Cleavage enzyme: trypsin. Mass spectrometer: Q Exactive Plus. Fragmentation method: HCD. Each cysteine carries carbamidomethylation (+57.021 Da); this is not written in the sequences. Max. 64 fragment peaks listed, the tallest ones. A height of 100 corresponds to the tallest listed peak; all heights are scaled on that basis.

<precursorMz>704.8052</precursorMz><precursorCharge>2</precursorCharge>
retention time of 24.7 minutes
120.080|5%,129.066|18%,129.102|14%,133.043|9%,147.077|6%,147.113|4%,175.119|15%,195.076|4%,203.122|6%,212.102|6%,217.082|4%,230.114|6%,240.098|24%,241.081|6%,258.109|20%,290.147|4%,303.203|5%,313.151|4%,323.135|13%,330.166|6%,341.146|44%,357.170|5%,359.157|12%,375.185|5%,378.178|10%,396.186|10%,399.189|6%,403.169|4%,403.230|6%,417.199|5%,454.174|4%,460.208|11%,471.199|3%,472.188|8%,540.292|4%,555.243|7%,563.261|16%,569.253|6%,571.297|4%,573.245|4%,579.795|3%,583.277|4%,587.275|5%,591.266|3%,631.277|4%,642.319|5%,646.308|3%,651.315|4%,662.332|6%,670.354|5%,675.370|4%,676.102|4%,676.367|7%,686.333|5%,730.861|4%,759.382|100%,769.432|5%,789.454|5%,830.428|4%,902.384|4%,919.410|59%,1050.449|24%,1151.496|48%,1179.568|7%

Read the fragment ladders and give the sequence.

The precursor ion at m/z 704.8052 carries charge 2+, so its neutral mass is 1407.596 Da.

Stepping through the y ions from the C-terminus, beginning from water plus a proton (19.018):
y1 175.119: +156.101 = R
y2 290.147: +115.028 = D
y3 403.230: +113.083 = L/I
y4 563.261: +160.031 = C(+57.02)
y5 662.332: +99.071 = V
y6 759.382: +97.050 = P
y7 919.410: +160.028 = C(+57.02)
y8 1050.449: +131.039 = M
y9 1151.496: +101.047 = T
What remains between the final y ion and the whole peptide (MH+)? 257.11 = a gap that fits A + W, or E + Q (order open)

The b ions, taken from the N-terminus, build up from a proton (1.007):
b2 258.109: +257.102 = a gap that fits A + W, or C(+57.02) + P, or E + Q (order open)
b3 359.157: +101.048 = T

What the steps support is <257.102>TMCPVCLDR; they leave the rest open. L is written for L/I.

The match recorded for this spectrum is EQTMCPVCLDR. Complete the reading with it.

EQ accounts for the 257.102 gap (calc. 257.101).
Its calculated mass is 1407.594 Da, and the precursor gives 1407.596.

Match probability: 99%
Peak assignments:
- 759.382: y6
- 919.410: y7
- 1151.496: y9
- 341.146: b3-H2O
- 1050.449: y8
- 240.098: b2-H2O
- 258.109: b2
- 563.261: y4
- 175.119: y1
- 359.157: b3
- 460.208: y7++
- 133.043: imm C(cam)
- 472.188: b4-H2O
- 662.332: y5
- 403.230: y3
- 241.081: b2-NH3
- 230.114: a2
- 290.147: y2
- 902.384: y7-NH3
- 631.277: y10-H2O++